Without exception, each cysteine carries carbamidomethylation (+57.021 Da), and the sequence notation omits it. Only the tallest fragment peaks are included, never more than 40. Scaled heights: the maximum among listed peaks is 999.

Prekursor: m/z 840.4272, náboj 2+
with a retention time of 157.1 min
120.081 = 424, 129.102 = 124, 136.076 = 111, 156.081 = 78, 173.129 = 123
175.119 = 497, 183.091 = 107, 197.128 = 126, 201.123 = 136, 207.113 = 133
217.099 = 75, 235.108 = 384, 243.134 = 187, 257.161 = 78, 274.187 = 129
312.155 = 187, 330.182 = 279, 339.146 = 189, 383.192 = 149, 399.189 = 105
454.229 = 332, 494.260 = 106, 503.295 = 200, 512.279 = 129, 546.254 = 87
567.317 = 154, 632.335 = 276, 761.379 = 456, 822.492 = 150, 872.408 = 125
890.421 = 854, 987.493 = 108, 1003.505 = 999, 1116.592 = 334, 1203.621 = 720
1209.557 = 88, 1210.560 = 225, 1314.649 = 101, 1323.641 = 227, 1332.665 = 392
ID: FSIESLLEEETQVR
Reliability: firm, 99%
Mods: none
Molecular formula: C73H118N18O27
Calculated monoisotopic mass: 1678.8414 Da
Matched intensity: 72%
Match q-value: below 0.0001
Taxon: Mus musculus
Stretches of unproven order: F1-S2, T11-Q12
Fragment assignments: 120.081 = Imm-F, 173.129 = internal-SI-28, 175.119 = y_1, 201.123 = internal-SI, 207.113 = a_2, 217.099 = b_2-18, 235.108 = b_2, 243.134 = internal-IE, 257.161 = y_2-17, 274.187 = y_2, 330.182 = b_3-18, 503.295 = y_4, 546.254 = b_5-18, 632.335 = y_5, 761.379 = y_6, 872.408 = y_7-18, 890.421 = y_7, 1003.505 = y_8, 1116.592 = y_9, 1203.621 = y_10, 1314.649 = y_11-18, 1332.665 = y_11

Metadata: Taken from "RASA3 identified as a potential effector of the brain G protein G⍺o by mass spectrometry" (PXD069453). Sample source (organism): Mus musculus. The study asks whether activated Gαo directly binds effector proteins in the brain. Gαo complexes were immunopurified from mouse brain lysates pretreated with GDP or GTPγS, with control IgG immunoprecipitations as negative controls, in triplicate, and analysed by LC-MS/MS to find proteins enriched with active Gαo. Conditions of this sample: material: whole brain lysate immunoprecipitate; treatment: anti-Gαo IP, GTPγS; dose: 100 µM nucleotide; extract: gel plug in-gel tryptic digest. The proteins had been digested by trypsin. Instrument: Q Exactive Plus; fragmentation: HCD.